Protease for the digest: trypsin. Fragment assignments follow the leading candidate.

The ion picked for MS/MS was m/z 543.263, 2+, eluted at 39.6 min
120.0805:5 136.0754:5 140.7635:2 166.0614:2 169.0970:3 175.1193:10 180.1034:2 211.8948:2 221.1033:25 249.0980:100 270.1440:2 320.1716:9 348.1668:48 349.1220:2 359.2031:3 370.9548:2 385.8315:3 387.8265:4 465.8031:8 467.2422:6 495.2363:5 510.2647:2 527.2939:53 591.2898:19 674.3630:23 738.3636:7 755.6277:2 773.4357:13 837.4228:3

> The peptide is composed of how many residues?
It contains 9 residues.

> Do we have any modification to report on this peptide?
Yes. Modification entry: cyclisation to pyroglutamate on the N-terminus and oxidation on M8.

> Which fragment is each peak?
b2 (249.0980) | y5-CH4SO (527.2939) | b3 (348.1668) | a2 (221.1033) | y6-CH4SO (674.3630) | y5 (591.2898) | y7-CH4SO (773.4357) | y1 (175.1193) | a3 (320.1716) | y6 (738.3636) | a4 (467.2422) | immonium F (120.0805) | b4 (495.2363) | y7 (837.4228) | internal-PA (169.0970) | y3-CH4SO (359.2031) | internal-PAT (270.1440)

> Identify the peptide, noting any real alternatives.
(pyro)-QHVFPATM(ox)R
P(correct): 99%
Lower-ranked matches: none close

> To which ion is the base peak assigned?
That peak, m/z 249.0980, is b2: the first 2 residues (QH), charge 1+.

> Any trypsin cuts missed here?
It has none.

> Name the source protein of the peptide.
ubiquitinyl hydrolase 1 (PTSG_09392, F2UMH7, Salpingoeca rosetta), residues 3475 to 3483.